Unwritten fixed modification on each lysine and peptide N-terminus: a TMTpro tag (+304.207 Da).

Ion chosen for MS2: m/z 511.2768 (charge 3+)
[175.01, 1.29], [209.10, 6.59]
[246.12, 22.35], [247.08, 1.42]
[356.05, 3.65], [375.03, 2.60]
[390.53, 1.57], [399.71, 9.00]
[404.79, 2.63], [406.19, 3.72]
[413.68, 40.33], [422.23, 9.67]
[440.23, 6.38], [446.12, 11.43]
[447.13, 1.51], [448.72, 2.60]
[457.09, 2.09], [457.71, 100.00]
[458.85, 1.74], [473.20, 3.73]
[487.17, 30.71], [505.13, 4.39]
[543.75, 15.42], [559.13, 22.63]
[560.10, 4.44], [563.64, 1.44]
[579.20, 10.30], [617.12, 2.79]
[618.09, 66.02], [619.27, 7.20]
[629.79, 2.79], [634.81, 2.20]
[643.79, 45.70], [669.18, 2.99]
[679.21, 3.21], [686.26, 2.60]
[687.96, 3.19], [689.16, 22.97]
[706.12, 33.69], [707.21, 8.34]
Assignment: TPDAHFLAEAR
Confidence: 99%
PTMs: only the fixed ones
Elemental formula: C62[13C]7H107N17[15N]2O20
Mass error: -1.9 ppm
Matched intensity: 88%
Bond coverage: 9 of 10
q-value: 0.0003
Measured neutral mass: 1530.809 Da
Labelled peaks: 246.12 y2 | 375.03 y3 | 406.19 b1 | 413.68 b5²⁺ | 422.23 y7²⁺ | 446.12 y4 | 447.13 y4 isotope | 457.71 y8²⁺ | 487.17 b6²⁺ | 543.75 b7²⁺ | 559.13 y5 | 560.10 y5 isotope | 579.20 b8²⁺ | 618.09 b3 | 619.27 b3 isotope | 643.79 b9²⁺ | 679.21 b10²⁺ | 689.16 b4 | 706.12 y6 | 707.21 y6 isotope

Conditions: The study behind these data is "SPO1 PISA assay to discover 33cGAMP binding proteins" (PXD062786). The sample is from Bacillus phage SPO1. Experimental condition: material: phage-infected cell lysate; extract: soluble protein after heat treatment (PISA); multiplexed conditions: buffer control, 3′3′-cGAMP 200 µM, 3′3′-cGG 200 µM; heat gradient 48–58 °C. Peptides were generated by digestion with trypsin. Acquisition details: instrument Orbitrap Eclipse, fragmentation CID. Fragment masses are of low resolution, good to about 0.5 m/z.